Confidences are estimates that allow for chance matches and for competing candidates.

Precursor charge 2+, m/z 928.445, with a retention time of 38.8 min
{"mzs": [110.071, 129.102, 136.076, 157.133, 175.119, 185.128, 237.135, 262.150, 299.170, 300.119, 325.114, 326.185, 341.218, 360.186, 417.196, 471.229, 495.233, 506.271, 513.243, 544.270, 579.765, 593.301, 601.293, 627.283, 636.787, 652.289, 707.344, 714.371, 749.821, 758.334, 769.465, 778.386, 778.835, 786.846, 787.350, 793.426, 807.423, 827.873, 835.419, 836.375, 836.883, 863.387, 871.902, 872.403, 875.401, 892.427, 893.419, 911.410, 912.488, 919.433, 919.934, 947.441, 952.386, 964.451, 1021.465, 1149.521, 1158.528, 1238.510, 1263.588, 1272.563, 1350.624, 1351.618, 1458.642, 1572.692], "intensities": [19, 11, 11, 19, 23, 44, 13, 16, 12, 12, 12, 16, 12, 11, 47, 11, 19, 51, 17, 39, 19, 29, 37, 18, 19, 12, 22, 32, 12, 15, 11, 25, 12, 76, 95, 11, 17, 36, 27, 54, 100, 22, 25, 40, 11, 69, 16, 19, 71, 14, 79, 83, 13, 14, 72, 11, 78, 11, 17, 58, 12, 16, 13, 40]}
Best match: IAVGGWNHENANSPFSR
Confidence: 0.99
Modified residues: none
Formula: C81H118N26O25
Intensity explained: 74%
Source protein: Chitinase-3-like protein 1 (LOC116288313, A0A6P8H3L0)
Termini: one end was not made by the enzyme
Order taken from the database: P14-F15
Identified fragments:
110.071	imm. H
157.133	a2
175.119	y1
185.128	b2
262.150	y2
341.218	b4
506.271	y4
579.765	y10^2+
593.301	y5
636.787	y11^2+
707.344	y6
749.821	y13-NH3^2+
758.334	y13^2+
778.386	y7
786.846	y14^2+
787.350	y14^2+ iso1
807.423	a8
827.873	y15-NH3^2+
835.419	b8
836.375	y15^2+
836.883	y15^2+ iso1
863.387	y16-NH3^2+
871.902	y16^2+
872.403	y16^2+ iso1
875.401	y8-NH3
892.427	y8
919.433	precursor-H2O^2+
919.934	precursor-NH3^2+
947.441	b9-NH3
964.451	b9
1021.465	y9
1149.521	b11
1158.528	y10
1263.588	b12
1272.563	y11
1350.624	b13
1351.618	b13 iso1
1458.642	y12
1572.692	y14

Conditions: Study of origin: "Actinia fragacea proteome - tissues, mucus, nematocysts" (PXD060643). Organism: Actinia fragacea. Conditions of this sample: extract: SDT buffer protein extract, trypsin digest. Digestion enzyme: trypsin. Instrument = Q Exactive HF.